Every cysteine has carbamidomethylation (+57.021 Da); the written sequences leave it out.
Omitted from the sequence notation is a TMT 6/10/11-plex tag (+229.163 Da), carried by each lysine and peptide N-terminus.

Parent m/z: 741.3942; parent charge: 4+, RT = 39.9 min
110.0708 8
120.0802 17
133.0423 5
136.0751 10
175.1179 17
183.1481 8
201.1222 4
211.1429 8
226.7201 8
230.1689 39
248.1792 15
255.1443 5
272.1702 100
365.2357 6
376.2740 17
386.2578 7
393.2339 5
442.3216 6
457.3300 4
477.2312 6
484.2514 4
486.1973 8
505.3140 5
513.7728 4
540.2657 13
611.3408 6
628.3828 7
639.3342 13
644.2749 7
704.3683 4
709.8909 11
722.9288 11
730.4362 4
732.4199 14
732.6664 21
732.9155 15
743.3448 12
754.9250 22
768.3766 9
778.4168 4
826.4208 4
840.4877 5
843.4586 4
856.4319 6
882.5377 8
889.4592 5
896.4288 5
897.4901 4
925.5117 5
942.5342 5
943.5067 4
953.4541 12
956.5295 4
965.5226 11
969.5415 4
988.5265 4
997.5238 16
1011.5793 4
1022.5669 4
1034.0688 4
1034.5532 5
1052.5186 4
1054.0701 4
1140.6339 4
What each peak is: y1 +R (175.1179); y2 +P (272.1702); y4 +PD (484.2514); y5 +C (644.2749); y6 +V (743.3448); y7 +L (856.4319); y16^2 (1034.0688); b1 +Y (393.2339); b2 +M[+15.9949] (540.2657); b3 +V (639.3342); b4 +E (768.3766); b5 +Q (896.4288); b6 +G (953.4541); b7 +V (1052.5186); b9^2 +VK (754.9250); b13^2 (997.5238); b14^2 +L (1054.0701); y2-17 (255.1443); y13-18^2 (897.4901); b4-64 (704.3683); b6-64 (889.4592); b13-18^2 (988.5265); a1 (365.2357); a3 (611.3408); internal PL-28 (183.1481); internal PL (211.1429); internal VK (457.3300); internal PLCD (486.1973); immonium C(cam) (133.0423); immonium Y (136.0751); intact tag (230.1689); y16^2 iso1 (1034.5532)
Proposed sequence: YM[+15.9949]VEQGVVKPLCDLLVCPDPR (high, 99%)
PTMs: oxidation on M2 | Calculated mass: 2961.5532 Da | Mass error: -1.9 ppm | Precursor neutral mass: 2961.548 Da

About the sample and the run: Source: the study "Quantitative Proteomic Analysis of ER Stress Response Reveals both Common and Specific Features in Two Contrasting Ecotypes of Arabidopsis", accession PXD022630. Organism: Arabidopsis thaliana. Recorded for this sample: material: whole seedlings. The digesting enzyme was trypsin. The mass spectrometer used was Q Exactive, with HCD as the fragmentation method.